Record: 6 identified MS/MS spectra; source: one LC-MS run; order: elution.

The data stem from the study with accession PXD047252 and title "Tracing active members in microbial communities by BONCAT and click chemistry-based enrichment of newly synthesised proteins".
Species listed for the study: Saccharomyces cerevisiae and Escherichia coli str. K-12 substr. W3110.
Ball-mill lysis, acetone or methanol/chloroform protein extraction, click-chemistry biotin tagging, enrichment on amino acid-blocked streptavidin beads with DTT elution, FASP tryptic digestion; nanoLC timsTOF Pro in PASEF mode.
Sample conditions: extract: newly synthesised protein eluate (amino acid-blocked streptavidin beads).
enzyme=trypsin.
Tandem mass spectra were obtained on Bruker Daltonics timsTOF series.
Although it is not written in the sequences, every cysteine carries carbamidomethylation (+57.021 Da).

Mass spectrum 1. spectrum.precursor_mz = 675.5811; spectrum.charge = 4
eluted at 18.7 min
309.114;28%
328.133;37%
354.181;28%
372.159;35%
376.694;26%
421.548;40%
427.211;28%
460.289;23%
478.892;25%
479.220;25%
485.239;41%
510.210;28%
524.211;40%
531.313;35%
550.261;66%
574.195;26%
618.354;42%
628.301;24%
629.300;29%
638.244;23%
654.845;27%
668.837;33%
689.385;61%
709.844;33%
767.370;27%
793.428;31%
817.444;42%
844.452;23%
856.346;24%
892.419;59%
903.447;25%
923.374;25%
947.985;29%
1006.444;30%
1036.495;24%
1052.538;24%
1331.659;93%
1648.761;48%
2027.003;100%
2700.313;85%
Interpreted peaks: 421.548 (b11^3) | 478.892 (b13^3) | 531.313 (y5) | 550.261 (b15^3) | 618.354 (y6) | 628.301 (b17^3) | 689.385 (y7) | 767.370 (b14^2) | 817.444 (y8) | 1648.761 (b15)
Peptide candidates: {"RKAEEHISSSHGDVDYAQASAELAK": 0.90}
Calculated mass: 2698.2947 Da
Error: +0.2 ppm
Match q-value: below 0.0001
From protein: ATP synthase epsilon chain (atpC, P58646)

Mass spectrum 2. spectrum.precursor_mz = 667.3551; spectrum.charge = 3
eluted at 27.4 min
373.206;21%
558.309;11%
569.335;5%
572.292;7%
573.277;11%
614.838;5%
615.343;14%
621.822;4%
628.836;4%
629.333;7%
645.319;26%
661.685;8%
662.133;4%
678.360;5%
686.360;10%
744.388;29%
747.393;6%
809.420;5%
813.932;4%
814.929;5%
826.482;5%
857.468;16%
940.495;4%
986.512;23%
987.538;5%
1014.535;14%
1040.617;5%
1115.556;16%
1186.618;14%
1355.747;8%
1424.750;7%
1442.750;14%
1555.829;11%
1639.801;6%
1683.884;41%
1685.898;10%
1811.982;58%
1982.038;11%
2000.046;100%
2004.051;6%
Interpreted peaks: 373.206 (y3) | 558.309 (b6) | 572.292 (b11^2) | 628.836 (b12^2) | 645.319 (y6) | 661.685 (precursor-NH3^3) | 678.360 (b13^2) | 686.360 (b7) | 744.388 (y7) | 813.932 (y15^2) | 857.468 (y8) | 986.512 (y9) | 1014.535 (b10) | 1115.556 (y10) | 1355.747 (b13) | 1424.750 (y13-H2O) | 1442.750 (y13) | 1555.829 (y14) | 1683.884 (y16) | 1811.982 (y17) | 2000.046 (precursor)
Peptide candidates: {"GMKGAIQKAEEIVASNPEK": 0.99}
Calculated mass: 1999.0408 Da
Error: +1.3 ppm
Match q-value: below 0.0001
From protein: Cysteine synthase A (cysK, P0ABK6)

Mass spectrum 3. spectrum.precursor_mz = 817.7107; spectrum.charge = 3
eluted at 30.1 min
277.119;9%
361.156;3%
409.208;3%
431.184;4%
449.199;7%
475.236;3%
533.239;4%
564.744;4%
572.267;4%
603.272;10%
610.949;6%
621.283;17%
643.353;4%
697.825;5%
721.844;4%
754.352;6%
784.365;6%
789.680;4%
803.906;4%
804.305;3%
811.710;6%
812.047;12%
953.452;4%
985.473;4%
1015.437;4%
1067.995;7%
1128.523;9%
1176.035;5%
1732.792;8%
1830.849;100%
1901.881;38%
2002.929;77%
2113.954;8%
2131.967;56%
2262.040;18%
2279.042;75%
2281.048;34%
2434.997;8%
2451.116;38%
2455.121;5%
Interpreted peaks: 277.119 (FE internal) | 409.208 (y3) | 431.184 (b4-H2O) | 449.199 (b4) | 572.267 (y4) | 603.272 (b6-H2O) | 621.283 (b6) | 721.844 (y12^2) | 811.710 (precursor-H2O^3) | 812.047 (precursor-NH3^3) | 1015.437 (y8) | 1128.523 (y9) | 1732.792 (b16-H2O) | 1830.849 (y15) | 1901.881 (y16) | 2002.929 (y17) | 2113.954 (y18-H2O) | 2131.967 (y18) | 2262.040 (y19-NH3) | 2279.042 (y19) | 2451.116 (precursor)
Peptide candidates: {"TAFETAPQYEGKIGEQEYFDK": 0.99}
Calculated mass: 2450.1278 Da
Error: -7.1 ppm
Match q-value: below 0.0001
From protein: Ketol-acid reductoisomerase (NADP(+)) (ilvC, P58256)

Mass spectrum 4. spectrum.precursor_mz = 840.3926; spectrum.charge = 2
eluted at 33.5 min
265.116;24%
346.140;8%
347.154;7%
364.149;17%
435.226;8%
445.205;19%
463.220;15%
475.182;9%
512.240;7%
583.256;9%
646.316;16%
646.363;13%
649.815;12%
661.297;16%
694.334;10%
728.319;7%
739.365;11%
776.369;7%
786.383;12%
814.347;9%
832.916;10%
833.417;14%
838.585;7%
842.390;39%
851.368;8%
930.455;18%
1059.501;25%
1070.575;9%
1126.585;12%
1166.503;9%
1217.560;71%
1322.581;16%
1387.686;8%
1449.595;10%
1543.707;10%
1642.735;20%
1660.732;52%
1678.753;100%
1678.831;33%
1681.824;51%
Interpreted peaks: 265.116 (a2) | 346.140 (b3-H2O) | 364.149 (b3) | 435.226 (a4) | 445.205 (b4-H2O) | 463.220 (b4) | 649.815 (y12-H2O^2) | 694.334 (y13^2) | 930.455 (y8) | 1059.501 (y9) | 1217.560 (y11) | 1387.686 (y13)
Peptide candidates: {"EYAVGTESYELGFSK": 0.90}
Calculated mass: 1678.7726 Da
Error: -1.2 ppm
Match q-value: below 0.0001
From protein: ADP compounds hydrolase NudE (nudE, P45799)

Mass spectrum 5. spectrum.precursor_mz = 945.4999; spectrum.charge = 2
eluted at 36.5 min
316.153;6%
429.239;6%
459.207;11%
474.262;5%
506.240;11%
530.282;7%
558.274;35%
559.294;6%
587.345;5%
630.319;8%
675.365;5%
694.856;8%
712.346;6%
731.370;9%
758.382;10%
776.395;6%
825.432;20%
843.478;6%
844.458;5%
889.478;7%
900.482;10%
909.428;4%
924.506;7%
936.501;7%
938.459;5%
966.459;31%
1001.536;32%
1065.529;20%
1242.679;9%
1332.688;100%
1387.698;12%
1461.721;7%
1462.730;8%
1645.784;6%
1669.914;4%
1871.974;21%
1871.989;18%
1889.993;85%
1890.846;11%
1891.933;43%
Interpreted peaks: 474.262 (y4) | 587.345 (y5) | 630.319 (b6-H2O) | 758.382 (b8-H2O) | 776.395 (b8) | 843.478 (y8) | 889.478 (b9) | 900.482 (y9) | 936.501 (precursor-H2O^2) | 1001.536 (y10) | 1242.679 (y13) | 1669.914 (y17)
Peptide candidates: {"GYINSLGALTGGQALQQAK": 0.90}
Calculated mass: 1889.0007 Da
Error: -8.2 ppm
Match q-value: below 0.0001
From protein: Isocitrate lyase (aceA, P0A9G6)
Probable second peptide in the scan: VTDIEPGLVGGTEFSNVR, charge 2, m/z 945.48; its peaks: 558.274 (b5) | 712.346 (b7) | 825.432 (b8) | 924.506 (b9) | 966.459 (y9) | 1065.529 (y10) | 1332.688 (y13)

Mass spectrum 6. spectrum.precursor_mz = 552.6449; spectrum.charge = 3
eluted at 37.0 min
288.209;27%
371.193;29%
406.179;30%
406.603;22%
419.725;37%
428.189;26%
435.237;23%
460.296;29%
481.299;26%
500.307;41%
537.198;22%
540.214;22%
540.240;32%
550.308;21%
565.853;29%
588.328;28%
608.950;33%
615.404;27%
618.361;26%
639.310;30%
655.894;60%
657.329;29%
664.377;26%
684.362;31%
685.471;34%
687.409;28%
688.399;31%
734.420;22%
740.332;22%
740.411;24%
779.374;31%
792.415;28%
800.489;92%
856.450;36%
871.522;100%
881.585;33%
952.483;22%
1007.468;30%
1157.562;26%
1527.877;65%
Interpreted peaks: 371.193 (VEAA internal) | 419.725 (b8-H2O^2) | 500.307 (y10^2) | 540.240 (b5-H2O) | 588.328 (y6) | 639.310 (b6-H2O) | 657.329 (b6) | 664.377 (y13^2) | 687.409 (y7) | 800.489 (y8) | 856.450 (b8) | 871.522 (y9) | 1527.877 (y15)
Peptide candidates: {"QSLDNVKAIVEAAGLK": 0.90}
Calculated mass: 1654.9254 Da
Error: -7.5 ppm
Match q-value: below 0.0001
From protein: 2-iminobutanoate/2-iminopropanoate deaminase (ridA, P0AF93)